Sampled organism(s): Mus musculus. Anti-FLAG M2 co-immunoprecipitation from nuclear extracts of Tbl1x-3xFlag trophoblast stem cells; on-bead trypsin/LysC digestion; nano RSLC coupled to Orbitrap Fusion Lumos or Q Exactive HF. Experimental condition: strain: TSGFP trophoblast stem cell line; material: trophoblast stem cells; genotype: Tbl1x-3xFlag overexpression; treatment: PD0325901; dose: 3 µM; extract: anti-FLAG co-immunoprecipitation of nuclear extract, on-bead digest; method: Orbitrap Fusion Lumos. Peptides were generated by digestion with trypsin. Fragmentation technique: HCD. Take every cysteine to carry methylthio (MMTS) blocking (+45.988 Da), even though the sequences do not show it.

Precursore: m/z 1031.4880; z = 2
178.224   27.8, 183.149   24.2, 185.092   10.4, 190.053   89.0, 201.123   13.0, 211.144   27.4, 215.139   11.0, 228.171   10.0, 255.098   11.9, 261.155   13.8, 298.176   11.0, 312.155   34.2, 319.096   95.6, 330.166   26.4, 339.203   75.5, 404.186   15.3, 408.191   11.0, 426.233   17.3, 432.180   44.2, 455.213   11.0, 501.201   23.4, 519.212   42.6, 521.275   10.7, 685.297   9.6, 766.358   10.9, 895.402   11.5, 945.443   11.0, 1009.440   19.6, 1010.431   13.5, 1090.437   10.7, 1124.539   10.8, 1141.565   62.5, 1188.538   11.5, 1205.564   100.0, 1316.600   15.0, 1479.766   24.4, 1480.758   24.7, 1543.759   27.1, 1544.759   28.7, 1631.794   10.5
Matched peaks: 183.149 (int PL-CO); 185.092 (int SP); 190.053 (b(1)+); 201.123 (int LS); 211.144 (int PL); 255.098 (b(2)-CH4SO+); 261.155 (y(2)+); 298.176 (int LSP); 312.155 (int ELS-H2O); 319.096 (b(2)+); 330.166 (int ELS); 339.203 (int PLQ); 404.186 (a(3)+); 408.191 (y(3)+); 426.233 (int SPLQ); 432.180 (b(3)+); 455.213 (b(4)-CH4SO+); 501.201 (b(4)-H2O+); 519.212 (b(4)+); 521.275 (y(4)+); 685.297 (int PVNENM); 766.358 (y(6)+); 895.402 (y(7)+); 945.443 (y(8)-CH4SO+); 1009.440 (y(8)+); 1141.565 (y(10)-CH4SO+); 1188.538 (y(10)-NH3+); 1205.564 (y(10)+); 1316.600 (y(11)-NH3+); 1479.766 (y(13)-CH4SO+); 1480.758 (y(13)-CH4SO+ M+1); 1543.759 (y(13)+); 1544.759 (y(13)+ M+1)
Peptide call: [Acetyl]-M[Oxidation]ELSPLQPVNENMLM[Oxidation]NK
Assignment confidence: high
Competing matches: none
Modified residues: acetylation on the N-terminus, oxidation on M1 and oxidation on M15
Calculated monoisotopic mass: 2060.9581 Da
Explained intensity: 91%
Bonds covered: 11 of 16
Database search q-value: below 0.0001
Species: Mus musculus
Residues whose order the peaks leave open: P5-Q7, P8-V9, N12-M13, N16-K17